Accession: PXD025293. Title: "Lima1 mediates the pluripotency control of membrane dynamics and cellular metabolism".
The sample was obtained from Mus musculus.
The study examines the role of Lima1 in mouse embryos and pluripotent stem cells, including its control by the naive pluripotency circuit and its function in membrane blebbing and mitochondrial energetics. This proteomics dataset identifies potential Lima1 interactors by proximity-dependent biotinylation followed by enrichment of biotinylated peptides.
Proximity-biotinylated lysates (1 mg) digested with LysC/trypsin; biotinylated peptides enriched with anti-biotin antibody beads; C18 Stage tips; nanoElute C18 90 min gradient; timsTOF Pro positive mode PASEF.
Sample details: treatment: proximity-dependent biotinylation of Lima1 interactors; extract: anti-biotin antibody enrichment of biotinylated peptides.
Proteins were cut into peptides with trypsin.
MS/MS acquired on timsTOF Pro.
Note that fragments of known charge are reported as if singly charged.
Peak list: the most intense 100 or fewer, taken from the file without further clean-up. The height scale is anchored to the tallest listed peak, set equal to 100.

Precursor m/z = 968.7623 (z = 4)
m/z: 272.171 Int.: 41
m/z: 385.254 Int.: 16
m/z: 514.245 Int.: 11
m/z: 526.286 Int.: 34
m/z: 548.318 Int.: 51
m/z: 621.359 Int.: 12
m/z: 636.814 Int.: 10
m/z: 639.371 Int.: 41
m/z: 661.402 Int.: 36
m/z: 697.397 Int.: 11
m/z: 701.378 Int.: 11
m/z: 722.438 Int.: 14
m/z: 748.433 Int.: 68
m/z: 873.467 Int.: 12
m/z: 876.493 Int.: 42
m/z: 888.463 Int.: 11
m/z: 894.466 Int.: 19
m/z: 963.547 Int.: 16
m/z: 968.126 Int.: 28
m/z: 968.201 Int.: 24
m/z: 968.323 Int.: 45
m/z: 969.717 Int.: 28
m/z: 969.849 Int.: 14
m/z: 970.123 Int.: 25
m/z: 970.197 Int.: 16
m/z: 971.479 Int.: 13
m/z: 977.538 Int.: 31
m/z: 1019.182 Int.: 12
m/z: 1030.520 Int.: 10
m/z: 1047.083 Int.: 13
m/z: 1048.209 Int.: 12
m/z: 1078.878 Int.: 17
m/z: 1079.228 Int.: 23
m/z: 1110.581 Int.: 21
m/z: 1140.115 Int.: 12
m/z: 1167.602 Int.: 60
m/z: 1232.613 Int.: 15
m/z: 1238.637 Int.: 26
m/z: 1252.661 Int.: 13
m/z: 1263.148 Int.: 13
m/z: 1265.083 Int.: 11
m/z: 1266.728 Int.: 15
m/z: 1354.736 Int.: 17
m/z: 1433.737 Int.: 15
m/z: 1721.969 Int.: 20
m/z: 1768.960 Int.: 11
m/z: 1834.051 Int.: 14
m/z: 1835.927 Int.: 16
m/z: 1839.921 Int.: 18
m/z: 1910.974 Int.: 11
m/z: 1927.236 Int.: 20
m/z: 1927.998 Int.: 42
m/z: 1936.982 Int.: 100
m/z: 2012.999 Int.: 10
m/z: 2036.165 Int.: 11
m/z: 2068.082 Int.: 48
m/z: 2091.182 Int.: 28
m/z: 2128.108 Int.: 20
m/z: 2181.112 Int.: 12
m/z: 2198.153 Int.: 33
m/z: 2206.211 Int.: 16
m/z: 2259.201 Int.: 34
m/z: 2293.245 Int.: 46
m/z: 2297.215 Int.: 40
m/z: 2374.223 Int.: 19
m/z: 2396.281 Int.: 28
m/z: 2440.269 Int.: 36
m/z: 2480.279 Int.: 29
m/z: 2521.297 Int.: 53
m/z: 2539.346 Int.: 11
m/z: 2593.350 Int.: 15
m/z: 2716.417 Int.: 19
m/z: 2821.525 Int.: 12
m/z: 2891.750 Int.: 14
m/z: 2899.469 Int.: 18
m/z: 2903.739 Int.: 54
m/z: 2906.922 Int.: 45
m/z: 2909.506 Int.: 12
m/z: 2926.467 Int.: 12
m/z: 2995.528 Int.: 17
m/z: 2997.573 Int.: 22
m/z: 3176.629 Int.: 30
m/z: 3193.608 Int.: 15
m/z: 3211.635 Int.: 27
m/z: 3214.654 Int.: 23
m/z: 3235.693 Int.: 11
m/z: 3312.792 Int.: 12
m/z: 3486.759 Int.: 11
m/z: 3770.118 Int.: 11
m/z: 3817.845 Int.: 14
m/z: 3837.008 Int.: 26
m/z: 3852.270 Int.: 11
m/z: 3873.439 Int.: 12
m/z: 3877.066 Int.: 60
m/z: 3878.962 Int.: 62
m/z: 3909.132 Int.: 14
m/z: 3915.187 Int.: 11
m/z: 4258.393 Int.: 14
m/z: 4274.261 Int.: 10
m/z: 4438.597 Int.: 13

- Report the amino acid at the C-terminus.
  Arginine [R].

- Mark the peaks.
  y2 +PR at 272.171, y3 +I at 385.254, y4 +Y at 548.318, y5 +I at 661.402, y6 +S at 748.433, y7 +Q at 876.493, y8 +T at 977.538, y20 at 2259.201, y21 +D at 2374.223, y22 +F at 2521.297, y29 at 3176.629, b5 at 526.286, b6 +L at 639.371, b10 at 963.547, b11 +M(+15.99) at 1110.581, b12 +G at 1167.602, b13 +A at 1238.637, b20 at 2068.082, b24 at 2480.279, b25 +I at 2593.350, b31 at 3211.635, y16-NH3++ at 894.466, b6-H2O at 621.359, b31-H2O at 3193.608

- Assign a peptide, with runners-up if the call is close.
  PLSVELGPGIM(+15.99)GAIFDGIQRPLSDISSQTQSIYIPR (99%)

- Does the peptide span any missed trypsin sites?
  It has none.

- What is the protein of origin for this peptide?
  V-type proton ATPase catalytic subunit A (Atp6v1a, P50516), residues 85 to 120.

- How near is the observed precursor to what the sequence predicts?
  Since the calculated m/z is 968.7620, the error works out to +0.3 ppm.